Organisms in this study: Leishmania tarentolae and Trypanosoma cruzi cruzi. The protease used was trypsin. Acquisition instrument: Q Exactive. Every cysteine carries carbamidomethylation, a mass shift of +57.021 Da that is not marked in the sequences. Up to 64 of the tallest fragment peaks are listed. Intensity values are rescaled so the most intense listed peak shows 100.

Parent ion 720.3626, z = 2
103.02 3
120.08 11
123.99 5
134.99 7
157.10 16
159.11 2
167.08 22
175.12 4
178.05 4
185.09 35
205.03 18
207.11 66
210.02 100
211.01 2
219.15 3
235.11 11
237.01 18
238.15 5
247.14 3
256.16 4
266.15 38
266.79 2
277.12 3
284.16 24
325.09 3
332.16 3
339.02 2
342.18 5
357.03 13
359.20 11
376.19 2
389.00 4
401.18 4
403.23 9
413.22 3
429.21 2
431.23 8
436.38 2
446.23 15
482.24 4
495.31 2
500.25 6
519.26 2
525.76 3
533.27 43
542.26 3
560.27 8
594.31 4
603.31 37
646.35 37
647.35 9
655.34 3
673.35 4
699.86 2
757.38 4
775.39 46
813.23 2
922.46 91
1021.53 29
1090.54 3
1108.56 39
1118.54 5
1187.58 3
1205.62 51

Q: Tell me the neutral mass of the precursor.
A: M = (m/z − 1.00728) × 2 = 1438.711 Da.

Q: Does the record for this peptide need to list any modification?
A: None.

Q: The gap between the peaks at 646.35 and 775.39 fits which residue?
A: Gap 129.04: glutamate (E), residue mass 129.04.

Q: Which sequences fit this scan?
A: SFPSVFELSSPSR
Probability correct: 99%

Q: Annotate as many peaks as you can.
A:
imm(F): 120.08
PS-CO internal: 157.10
PS-H2O internal: 167.08
y1: 175.12
PS internal: 185.09
a2: 207.11
VF-CO internal: 219.15
b2: 235.11
VF internal: 247.14
PSV-H2O internal: 266.15
FE internal: 277.12
PSV internal: 284.16
b3: 332.16
y3-NH3: 342.18
y3: 359.20
VFE internal: 376.19
b4-H2O: 401.18
y4-NH3: 429.21
FPSV internal: 431.23
y4: 446.23
b5-H2O: 500.25
y5: 533.27
PSVFE internal: 560.27
y11-H2O 2+: 594.31
y11 2+: 603.31
y6: 646.35
y7-H2O: 757.38
y7: 775.39
y8: 922.46
y9: 1021.53
y10-H2O: 1090.54
y10: 1108.56
y11: 1205.62

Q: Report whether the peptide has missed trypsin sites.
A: The peptide contains none.

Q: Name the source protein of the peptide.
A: Uncharacterized protein (C4B63_42g44, A0A2V2V5K4, Trypanosoma cruzi), residues 121 to 133 (shared; other genes: 2).

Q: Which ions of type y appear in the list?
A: y1, y3, y4, y5, y6, y7, y8, y9, y10 and y11.